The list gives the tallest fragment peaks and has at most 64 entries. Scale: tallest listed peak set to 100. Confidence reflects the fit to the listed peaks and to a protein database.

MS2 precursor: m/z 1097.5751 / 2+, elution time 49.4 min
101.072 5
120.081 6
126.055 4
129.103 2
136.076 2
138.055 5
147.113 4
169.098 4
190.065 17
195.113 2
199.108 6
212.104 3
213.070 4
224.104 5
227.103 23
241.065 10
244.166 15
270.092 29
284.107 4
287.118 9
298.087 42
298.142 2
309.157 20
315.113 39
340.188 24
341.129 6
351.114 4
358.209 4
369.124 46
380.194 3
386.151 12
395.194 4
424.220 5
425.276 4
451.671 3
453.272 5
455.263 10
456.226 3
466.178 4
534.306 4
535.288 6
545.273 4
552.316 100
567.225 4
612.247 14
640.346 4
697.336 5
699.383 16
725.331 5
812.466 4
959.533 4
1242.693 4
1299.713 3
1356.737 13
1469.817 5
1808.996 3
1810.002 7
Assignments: y1 +K (147.113), y2 +P (244.166), y3 +N (358.209), y4 +P (455.263), y5 +P (552.316), y6 +F (699.383), y7 +I (812.466), y8 +F (959.533), y11 +PSV (1242.693), y12 +G (1299.713), y13 +G (1356.737), y14 +L (1469.817), y17 +PEL (1808.996), b2 +[+57.0215]-C[+57.0215]P (315.113), b3 +A (386.151), b5 +PE (612.247), b6 +L (725.331), y1-H2O (129.103), y5-NH3 (535.288), a1 (190.065), a2 (287.118), a6 (697.336), int PA (169.098), int PP (195.113), int PE-CO (199.108), int PN (212.104), int PE (227.103), int APE (298.142), int PPN (309.157), int PEL (340.188), int PAPE (395.194), int PELL (453.272), int FPPN (456.226), imm(F) (120.081), y17 M+1 (1810.002)
Assignment: [+57.0215]-C[+57.0215]PAPELLGGPSVFIFPPNPK (confidence 0.70)
Precursor neutral mass: 2193.136 Da

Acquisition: Material from Equus caballus was analysed. Recorded for this sample: material: synovial fluid; extract: native (no depletion). The digest was prepared with trypsin. Acquisition instrument: Q Exactive.